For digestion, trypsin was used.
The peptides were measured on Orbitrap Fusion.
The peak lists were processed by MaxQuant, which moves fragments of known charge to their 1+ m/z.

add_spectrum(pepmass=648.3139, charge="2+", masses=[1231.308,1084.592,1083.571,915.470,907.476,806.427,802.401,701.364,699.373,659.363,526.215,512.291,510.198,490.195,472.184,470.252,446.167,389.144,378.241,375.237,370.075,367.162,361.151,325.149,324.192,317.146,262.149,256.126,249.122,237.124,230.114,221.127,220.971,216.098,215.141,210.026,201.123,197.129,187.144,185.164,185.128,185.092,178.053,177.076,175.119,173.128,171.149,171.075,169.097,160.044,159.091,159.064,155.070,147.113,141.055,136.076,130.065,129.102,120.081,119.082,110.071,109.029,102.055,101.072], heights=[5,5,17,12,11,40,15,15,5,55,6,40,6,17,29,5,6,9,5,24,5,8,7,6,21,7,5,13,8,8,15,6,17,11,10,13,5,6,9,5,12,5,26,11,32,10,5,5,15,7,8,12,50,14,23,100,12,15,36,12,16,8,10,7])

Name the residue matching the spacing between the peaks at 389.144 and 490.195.
A residue mass of 101.048, that of threonine (T), matches the observed gap of 101.051.

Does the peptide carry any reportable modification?
Yes, it has cyclisation to pyroglutamate on the N-terminus.

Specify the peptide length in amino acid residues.
A total of 10 residues.

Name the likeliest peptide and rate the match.
[-17.0265]-QNYTFFHSLR
Probability correct: 98%

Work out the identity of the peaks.
mz,ion
175.119,y1
375.237,y3
512.291,y4
659.363,y5
806.427,y6
907.476,y7
389.144,b3
490.195,b4
472.184,b4-H2O
361.151,a3
173.128,internal SL-CO
201.123,internal SL
221.127,internal TF-CO
249.122,internal TF
101.072,imm. Q
110.071,imm. H
120.081,imm. F
136.076,imm. Y

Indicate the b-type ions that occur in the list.
b3 and b4.